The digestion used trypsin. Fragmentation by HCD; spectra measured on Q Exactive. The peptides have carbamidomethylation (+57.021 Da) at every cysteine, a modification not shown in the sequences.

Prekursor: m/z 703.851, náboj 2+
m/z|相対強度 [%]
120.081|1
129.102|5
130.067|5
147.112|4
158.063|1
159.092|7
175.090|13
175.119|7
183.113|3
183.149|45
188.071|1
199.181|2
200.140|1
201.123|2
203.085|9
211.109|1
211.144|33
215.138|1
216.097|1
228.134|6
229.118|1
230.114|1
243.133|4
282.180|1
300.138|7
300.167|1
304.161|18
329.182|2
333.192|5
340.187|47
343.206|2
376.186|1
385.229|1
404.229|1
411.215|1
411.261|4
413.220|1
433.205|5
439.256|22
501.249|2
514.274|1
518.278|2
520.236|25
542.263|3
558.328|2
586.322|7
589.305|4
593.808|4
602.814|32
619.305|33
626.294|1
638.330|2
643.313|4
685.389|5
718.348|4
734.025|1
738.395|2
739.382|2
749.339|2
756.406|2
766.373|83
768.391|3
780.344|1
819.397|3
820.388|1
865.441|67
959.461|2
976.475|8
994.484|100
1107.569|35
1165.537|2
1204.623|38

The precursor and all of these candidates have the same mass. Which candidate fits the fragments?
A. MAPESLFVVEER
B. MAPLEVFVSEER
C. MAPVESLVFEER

B fits best.

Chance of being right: 0.99
Ions assigned: 175.119 = y1 | 304.161 = y2 | 433.205 = y3 | 520.236 = y4 | 619.305 = y5 | 766.373 = y6 | 865.441 = y7 | 994.484 = y8 | 1107.569 = y9 | 1204.623 = y10 | 602.814 = y10^2+ | 638.330 = y11^2+ | 203.085 = b2 | 300.138 = b3 | 413.220 = b4 | 542.263 = b5 | 749.339 = y6-NH3 | 976.475 = y8-H2O | 593.808 = y10-H2O^2+ | 175.090 = a2 | 385.229 = a4 | 183.149 = int(PL-CO) | 201.123 = int(EV-CO) | 211.109 = int(EV-H2O) | 211.144 = int(PL) | 215.138 = int(LE-CO) | 229.118 = int(EV) | 243.133 = int(LE) | 282.180 = int(APL) | 340.187 = int(PLE) | 376.186 = int(EVF) | 439.256 = int(PLEV) | 586.322 = int(PLEVF) | 685.389 = int(PLEVFV) | 120.081 = immonium F